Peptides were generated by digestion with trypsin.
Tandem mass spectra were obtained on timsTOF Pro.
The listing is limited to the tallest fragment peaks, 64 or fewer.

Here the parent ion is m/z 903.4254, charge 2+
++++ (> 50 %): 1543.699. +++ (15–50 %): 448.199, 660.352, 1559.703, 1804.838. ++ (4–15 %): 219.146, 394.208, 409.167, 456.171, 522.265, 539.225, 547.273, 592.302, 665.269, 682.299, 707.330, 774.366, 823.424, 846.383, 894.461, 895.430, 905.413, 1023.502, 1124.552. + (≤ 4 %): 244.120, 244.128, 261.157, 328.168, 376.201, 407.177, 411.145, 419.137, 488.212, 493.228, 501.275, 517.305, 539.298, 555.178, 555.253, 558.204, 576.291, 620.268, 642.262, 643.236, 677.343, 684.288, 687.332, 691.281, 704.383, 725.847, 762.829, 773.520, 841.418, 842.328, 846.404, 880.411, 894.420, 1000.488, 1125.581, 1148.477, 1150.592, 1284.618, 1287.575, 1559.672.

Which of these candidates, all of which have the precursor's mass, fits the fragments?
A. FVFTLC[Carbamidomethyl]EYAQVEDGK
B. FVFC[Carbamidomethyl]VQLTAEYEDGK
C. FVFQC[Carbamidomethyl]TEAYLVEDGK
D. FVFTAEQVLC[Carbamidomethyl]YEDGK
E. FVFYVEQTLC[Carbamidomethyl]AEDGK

Candidate C. Totals of matched b and y ions: 4 for A, 4 for B, 11 for C, 3 for D and 3 for E.

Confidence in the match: very strong, 99%
Fragment assignments: 448.199 (y4), 547.273 (y5), 660.352 (y6), 823.424 (y7), 894.461 (y8), 1023.502 (y9), 1124.552 (y10), 1559.703 (y13), 394.208 (b3), 522.265 (b4), 682.299 (b5), 376.201 (b3-18), 665.269 (b5-17), 219.146 (a2), 894.420 (prec-18^2)